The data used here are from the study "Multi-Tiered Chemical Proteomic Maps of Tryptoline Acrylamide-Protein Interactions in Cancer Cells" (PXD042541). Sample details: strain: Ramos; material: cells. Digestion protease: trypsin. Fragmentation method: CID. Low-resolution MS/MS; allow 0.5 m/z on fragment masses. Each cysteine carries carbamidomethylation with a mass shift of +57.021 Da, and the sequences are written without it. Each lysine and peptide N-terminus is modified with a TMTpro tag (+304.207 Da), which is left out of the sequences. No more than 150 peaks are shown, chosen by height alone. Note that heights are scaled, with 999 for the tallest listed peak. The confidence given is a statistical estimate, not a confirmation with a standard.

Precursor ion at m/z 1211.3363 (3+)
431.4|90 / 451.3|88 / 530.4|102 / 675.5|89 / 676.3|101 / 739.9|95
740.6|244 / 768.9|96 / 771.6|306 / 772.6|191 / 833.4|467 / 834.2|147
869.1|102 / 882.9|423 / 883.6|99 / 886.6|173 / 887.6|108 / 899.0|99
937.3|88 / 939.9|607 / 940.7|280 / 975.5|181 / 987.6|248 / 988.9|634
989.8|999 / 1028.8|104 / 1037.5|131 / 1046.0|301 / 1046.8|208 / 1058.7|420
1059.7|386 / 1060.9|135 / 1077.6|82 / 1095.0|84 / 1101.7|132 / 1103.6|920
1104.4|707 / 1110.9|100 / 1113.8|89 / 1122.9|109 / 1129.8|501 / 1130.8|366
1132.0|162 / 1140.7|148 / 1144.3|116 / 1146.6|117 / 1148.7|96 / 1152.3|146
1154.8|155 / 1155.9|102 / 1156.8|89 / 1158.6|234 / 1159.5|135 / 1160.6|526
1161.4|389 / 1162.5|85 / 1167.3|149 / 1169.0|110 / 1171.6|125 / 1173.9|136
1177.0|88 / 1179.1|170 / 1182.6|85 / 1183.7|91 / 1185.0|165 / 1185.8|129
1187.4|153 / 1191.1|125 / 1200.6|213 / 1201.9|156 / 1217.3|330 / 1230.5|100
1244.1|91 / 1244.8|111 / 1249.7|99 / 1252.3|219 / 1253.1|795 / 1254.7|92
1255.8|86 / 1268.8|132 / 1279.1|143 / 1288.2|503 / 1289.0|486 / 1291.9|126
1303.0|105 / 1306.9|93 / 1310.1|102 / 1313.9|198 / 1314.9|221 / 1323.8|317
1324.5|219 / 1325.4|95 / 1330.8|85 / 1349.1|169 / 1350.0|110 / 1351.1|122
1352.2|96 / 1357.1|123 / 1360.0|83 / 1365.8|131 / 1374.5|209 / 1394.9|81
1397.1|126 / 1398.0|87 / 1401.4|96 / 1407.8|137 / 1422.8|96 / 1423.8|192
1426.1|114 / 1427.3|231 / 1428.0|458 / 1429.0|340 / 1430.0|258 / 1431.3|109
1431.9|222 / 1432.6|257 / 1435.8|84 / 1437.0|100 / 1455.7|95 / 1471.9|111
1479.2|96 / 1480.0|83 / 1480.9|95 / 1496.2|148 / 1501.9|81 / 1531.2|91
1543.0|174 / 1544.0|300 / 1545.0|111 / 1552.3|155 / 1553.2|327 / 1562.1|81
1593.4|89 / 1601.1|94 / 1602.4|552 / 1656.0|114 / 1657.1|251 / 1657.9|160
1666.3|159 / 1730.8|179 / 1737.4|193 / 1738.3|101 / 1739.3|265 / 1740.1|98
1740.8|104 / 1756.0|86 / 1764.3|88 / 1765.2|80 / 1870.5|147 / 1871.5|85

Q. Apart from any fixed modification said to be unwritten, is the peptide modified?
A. Modifications to report: none.

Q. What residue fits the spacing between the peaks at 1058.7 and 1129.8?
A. Delta = 71.1; match: alanine (A) (residue mass 71.0).

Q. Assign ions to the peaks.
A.
y_3 +QQR: 431.4
y_4 +V: 530.4
y_6 +QL: 771.6
y_7 +D: 886.6
y_8 +T: 987.6
y_9 +A: 1058.7
y_10 +A: 1129.8
y_11 +A: 1200.6
y_12 +L: 1313.9
y_13 +N: 1428.0
y_15 +LD: 1656.0
b_3 +ELQ: 675.5
b_9 2+: 833.4
b_10 +V: 1764.3
b_10 2+: 882.9
b_11 2+ +N: 939.9
b_13 2+ +VL: 1046.0
b_14 2+ +D: 1103.6
b_15 2+ +N: 1160.6
b_17 2+ +LA: 1252.3
b_18 2+ +A: 1288.2
b_21 2+ +ATD: 1431.3
b_23 2+ +QL: 1552.3
y_14 or b_23-H2O 2+: 1543.0
y_6 iso1: 772.6
y_7 iso1: 887.6
y_10 iso1: 1130.8
y_13 iso1: 1429.0
b_10 iso1: 1765.2

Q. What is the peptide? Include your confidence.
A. ELQKLEEGEVNVLDNLAAATDQLVQQR, probability 99%

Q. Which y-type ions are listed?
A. y3, y4, y6, y7, y8, y9, y10, y11, y12, y13 and y15.

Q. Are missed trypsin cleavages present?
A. The enzyme failed to cut after K4, giving a count of 1.

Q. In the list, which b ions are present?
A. b3, b9, b10, b11, b13, b14, b15, b17, b18, b21 and b23.